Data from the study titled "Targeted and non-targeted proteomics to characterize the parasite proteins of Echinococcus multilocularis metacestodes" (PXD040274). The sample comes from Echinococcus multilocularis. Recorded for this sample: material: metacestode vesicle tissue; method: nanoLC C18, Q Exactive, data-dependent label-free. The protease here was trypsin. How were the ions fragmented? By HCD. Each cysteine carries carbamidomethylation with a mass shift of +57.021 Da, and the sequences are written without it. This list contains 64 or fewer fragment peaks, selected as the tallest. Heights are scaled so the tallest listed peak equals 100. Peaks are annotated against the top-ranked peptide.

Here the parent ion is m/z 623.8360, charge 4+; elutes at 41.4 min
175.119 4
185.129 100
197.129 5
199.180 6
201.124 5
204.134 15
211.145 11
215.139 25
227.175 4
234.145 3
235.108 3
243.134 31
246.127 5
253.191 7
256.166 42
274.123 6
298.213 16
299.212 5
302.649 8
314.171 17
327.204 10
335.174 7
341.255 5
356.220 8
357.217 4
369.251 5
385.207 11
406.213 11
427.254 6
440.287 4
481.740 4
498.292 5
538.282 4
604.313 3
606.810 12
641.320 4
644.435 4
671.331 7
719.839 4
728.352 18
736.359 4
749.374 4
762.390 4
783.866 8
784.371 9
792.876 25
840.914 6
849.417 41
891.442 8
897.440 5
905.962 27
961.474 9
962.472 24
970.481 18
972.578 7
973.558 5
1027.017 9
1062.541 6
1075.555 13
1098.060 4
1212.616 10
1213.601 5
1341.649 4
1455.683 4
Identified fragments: 185.129 (b2), 256.166 (internal ALA), 849.417 (y15++), 243.134 (internal LE), 905.962 (y16++), 792.876 (y14++), 215.139 (internal LE-CO), 962.472 (y9), 728.352 (y13++), 970.481 (y17++), 314.171 (internal ALE), 298.213 (b3), 204.134 (y2), 1075.555 (y10), 606.810 (y11++), 406.213 (y4), 385.207 (internal AALE), 327.204 (internal ALAA), 1212.616 (y11), 1027.017 (y18++), 961.474 (y17-H2O++), 784.371 (y14-NH3++), 783.866 (y14-H2O++), 356.220 (internal LEI), 891.442 (y8), 335.174 (y3), 671.331 (y12++), 1062.541 (y19++), 199.180 (internal IL-CO), 840.914 (y15-NH3++), 427.254 (internal ALEI), 341.255 (a4), 369.251 (b4), 897.440 (y16-NH3++), 440.287 (b5), 227.175 (internal IL), 719.839 (y13-NH3++), 1098.060 (y20++), 481.740 (y9++), 1341.649 (y12), 762.390 (y7), 538.282 (y10++), 604.313 (y16+++)
Peptide: IALAALEILENEHLAERAEAMGK
Certainty: 99%
Other candidates: none close
Modifications: none; Molecular formula: C108H182N30O35S; Calculated monoisotopic mass: 2491.3105 Da; Precursor mass error: +1.8 ppm; Share of listed intensity explained: 85%; Protein: Ornithine aminotransferase (EmuJ_001032200, U6I0U1); Position in protein: 304-326; Species: Echinococcus multilocularis